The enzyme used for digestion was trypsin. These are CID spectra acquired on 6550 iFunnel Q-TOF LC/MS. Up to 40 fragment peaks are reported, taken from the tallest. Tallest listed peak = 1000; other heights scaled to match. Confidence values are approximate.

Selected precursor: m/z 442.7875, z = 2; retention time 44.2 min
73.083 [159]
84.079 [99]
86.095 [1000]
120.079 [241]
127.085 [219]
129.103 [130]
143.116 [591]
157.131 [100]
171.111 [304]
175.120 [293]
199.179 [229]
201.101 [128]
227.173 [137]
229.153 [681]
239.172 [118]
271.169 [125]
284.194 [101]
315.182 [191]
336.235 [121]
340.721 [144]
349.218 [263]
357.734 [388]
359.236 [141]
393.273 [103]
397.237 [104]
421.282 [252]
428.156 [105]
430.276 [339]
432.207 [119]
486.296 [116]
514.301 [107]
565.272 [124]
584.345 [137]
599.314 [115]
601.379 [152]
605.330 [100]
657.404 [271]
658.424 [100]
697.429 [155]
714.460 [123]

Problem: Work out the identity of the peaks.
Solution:
y1 +R	175.12
y3 +AI	359.24
y4 +A	430.28
y5 +K[+43.0058]	601.38
y6 +L	714.46
y6^2	357.73
b2 +GL	171.11
b3 +L	284.19
y5-NH3	584.35
y6-NH3	697.43
y6-NH3^2	349.22
a2	143.12
int LL-CO	199.18
int LL	227.17
imm L/I	86.10

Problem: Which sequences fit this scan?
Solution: GLLK[+43.0058]AAIR (0.90)

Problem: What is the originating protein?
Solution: Pyruvate dehydrogenase E1 component subunit beta (L484_017496, W9QLC8, Morus notabilis), residues 191 to 198.